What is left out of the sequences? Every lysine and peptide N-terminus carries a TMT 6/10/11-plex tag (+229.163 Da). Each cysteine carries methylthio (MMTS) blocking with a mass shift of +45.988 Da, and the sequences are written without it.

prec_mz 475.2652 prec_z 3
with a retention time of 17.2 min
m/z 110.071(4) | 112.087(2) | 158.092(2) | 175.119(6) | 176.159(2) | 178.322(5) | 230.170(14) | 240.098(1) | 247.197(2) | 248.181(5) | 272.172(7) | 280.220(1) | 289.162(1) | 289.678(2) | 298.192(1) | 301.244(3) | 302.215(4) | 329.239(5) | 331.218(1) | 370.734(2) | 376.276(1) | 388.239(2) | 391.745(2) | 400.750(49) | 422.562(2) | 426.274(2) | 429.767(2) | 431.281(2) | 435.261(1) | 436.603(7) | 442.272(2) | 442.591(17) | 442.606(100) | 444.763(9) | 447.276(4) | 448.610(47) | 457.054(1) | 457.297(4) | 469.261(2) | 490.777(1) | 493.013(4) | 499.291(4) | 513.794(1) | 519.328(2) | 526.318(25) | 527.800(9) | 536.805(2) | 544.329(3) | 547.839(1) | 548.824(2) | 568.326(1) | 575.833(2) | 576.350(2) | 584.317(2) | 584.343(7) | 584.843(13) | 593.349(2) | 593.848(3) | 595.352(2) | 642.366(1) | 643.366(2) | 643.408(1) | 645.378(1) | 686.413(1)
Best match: VQS[Phospho]PGKGGR (0.99)
Theoretical neutral mass: 1422.7750 Da; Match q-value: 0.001; Source protein: AT-rich interactive domain-containing protein 4B (Arid4b, A2CG63); Measured neutral mass: 1422.774 Da; Stretches of unproven order: P4-K6
Annotated peaks:
m/z 110.071(4) [?] | 112.087(2) [immonium R-NH3] | 158.092(2) [y1-NH3+] | 175.119(6) [y1+] | 176.159(2) [?] | 178.322(5) [?] | 230.170(14) [tag ion] | 240.098(1) [?] | 247.197(2) [?] | 248.181(5) [?] | 272.172(7) [?] | 280.220(1) [?] | 289.162(1) [y3+] | 289.678(2) [?] | 298.192(1) [?] | 301.244(3) [a1+] | 302.215(4) [?] | 329.239(5) [b1+] | 331.218(1) [?] | 370.734(2) [?] | 376.276(1) [?] | 388.239(2) [?] | 391.745(2) [?] | 400.750(49) [y6++] | 422.562(2) [?] | 426.274(2) [?] | 429.767(2) [?] | 431.281(2) [?] | 435.261(1) [y7-H3PO4++] | 436.603(7) [?] | 442.272(2) [?] | 442.591(17) [?] | 442.606(100) [p-H3PO4+++] | 444.763(9) [?] | 447.276(4) [?] | 448.610(47) [?] | 457.054(1) [?] | 457.297(4) [b2+] | 469.261(2) [p-H2O+++] | 490.777(1) [?] | 493.013(4) [?] | 499.291(4) [y8-H3PO4++] | 513.794(1) [?] | 519.328(2) [b6-H3PO4++] | 526.318(25) [b3-H3PO4+] | 527.800(9) [?] | 536.805(2) [?] | 544.329(3) [?] | 547.839(1) [b7-H3PO4++] | 548.824(2) [?] | 568.326(1) [?] | 575.833(2) [?] | 576.350(2) [b8-H3PO4++] | 584.317(2) [?] | 584.343(7) [?] | 584.843(13) [?] | 593.349(2) [?] | 593.848(3) [?] | 595.352(2) [?] | 642.366(1) [?] | 643.366(2) [?] | 643.408(1) [?] | 645.378(1) [?] | 686.413(1) [y5-NH3+]

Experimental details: The sample is from Mus musculus. The sample: strain: C57BL/6J; material: quadriceps muscle; extract: TiO2 phosphopeptide enrichment (acetyl-lysine flow-through); sex: female; mixed groups: young, aged, aged + Corylin, pooled reference. Proteolysis: trypsin. Acquired on Orbitrap Fusion Lumos.